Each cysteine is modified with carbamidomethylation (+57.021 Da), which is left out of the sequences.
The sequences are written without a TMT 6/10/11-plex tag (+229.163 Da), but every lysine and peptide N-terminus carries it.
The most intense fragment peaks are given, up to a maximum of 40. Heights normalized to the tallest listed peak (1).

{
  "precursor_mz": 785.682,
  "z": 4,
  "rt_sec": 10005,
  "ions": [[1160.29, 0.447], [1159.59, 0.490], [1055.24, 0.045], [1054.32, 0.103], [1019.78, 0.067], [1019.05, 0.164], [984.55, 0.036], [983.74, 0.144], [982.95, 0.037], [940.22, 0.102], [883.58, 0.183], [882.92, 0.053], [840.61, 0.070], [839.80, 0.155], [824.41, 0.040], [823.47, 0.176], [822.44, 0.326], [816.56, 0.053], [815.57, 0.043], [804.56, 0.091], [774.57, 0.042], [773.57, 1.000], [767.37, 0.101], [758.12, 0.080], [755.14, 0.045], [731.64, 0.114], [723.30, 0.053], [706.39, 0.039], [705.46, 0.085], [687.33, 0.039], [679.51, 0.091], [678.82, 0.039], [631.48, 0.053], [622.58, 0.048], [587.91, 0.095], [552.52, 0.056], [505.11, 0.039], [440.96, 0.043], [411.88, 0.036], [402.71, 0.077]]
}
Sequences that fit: {"ATFSSVPLAASISAVSLEVAQPGPSN(deam)RPR": "40%", "ATFSSVPLAASISAVSLEVAQ(deam)PGPSNRPR": "40%"}
Peak labels under the best match:
y23^3	773.57
y23^2	1159.59
b6	822.44
y17^2	883.58
b6 M+1	823.47
y20^2	1019.05
y16^2	839.80
y19^2	983.74
b13^2	731.64
y21^2	1054.32
y18^2	940.22
y7-17 or b14^2	767.37
b10^2	587.91
y15^2	804.56
b5-18	705.46
b14-18^2	758.12
b15^2	816.56
b5	723.30
y14^2	755.14
b5-18 M+1	706.39

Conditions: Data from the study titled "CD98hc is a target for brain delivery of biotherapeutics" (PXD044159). Organism of origin: Homo sapiens. Digestion enzyme: trypsin. Which instrument and fragmentation? Orbitrap Fusion and CID. The fragment scans are low resolution (about ±0.5 m/z).